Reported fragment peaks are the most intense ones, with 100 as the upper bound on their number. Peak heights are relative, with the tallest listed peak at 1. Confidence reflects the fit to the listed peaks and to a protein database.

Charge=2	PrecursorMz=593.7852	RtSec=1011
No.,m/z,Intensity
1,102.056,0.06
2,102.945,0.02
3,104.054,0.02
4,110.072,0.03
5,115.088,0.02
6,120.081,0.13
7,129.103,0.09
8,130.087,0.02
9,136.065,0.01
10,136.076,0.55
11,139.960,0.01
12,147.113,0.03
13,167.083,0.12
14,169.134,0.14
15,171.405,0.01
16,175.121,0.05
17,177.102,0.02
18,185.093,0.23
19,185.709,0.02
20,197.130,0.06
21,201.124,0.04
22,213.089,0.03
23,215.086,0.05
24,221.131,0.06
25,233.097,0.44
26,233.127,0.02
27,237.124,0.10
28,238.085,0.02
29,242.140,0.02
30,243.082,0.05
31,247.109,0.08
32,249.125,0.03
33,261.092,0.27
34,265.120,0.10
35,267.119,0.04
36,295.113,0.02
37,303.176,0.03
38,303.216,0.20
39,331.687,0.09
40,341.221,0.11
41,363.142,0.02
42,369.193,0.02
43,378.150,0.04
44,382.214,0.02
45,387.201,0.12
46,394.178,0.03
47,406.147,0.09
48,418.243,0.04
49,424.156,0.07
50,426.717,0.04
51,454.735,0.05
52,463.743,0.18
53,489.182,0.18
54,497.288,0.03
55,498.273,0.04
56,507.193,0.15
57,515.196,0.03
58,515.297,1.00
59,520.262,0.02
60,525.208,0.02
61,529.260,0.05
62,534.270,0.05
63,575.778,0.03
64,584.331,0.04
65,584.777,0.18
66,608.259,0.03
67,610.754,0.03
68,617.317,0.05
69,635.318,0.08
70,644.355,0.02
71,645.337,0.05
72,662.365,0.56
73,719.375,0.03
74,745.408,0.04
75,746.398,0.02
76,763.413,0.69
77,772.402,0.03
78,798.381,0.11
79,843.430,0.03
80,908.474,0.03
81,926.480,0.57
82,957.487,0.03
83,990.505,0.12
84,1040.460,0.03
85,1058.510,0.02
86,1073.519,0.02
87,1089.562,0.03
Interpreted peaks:
y1 +K	147.113
y2 +R	303.216
y3 +D	418.243
y4 +P	515.297
y5 +F	662.365
y5++	331.687
y6 +T	763.413
y6++	382.214
y7 +Y	926.480
y7++	463.743
y8++ +M	529.260
b2 +EM	261.092
b3 +Y	424.156
b4 +T	525.208
b8	1040.460
y1-H2O	129.103
y1-NH3	130.087
y4-H2O	497.288
y4-NH3	498.273
y5-H2O	644.355
y5-NH3	645.337
y6-H2O	745.408
y7-H2O	908.474
y7-H2O++	454.735
y8-H2O++	520.262
b2-H2O	243.082
b3-H2O	406.147
b4-H2O	507.193
a1	102.056
a2	233.097
precursor-H2O++	584.777
PD-CO internal	185.093
PD internal	213.089
TF-CO internal	221.131
YT-CO internal	237.124
YT-H2O internal	247.109
TF internal	249.125
YT internal	265.120
MY-CO internal	267.119
MY internal	295.113
PDR internal	369.193
imm. M	104.054
imm. F	120.081
imm. Y	136.076
Matches:
1) EMYTFPDRK, 99%
Molecular formula: C53H79N13O16S; Monoisotopic mass: 1185.5488 Da; Explained intensity: 77%; Backbone bonds with an ion: 8 of 8

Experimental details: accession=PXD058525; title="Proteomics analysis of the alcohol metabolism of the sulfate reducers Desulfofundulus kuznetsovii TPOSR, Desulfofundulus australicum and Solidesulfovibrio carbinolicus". The protease here was trypsin. Instrument: Orbitrap Exploris 480, HCD.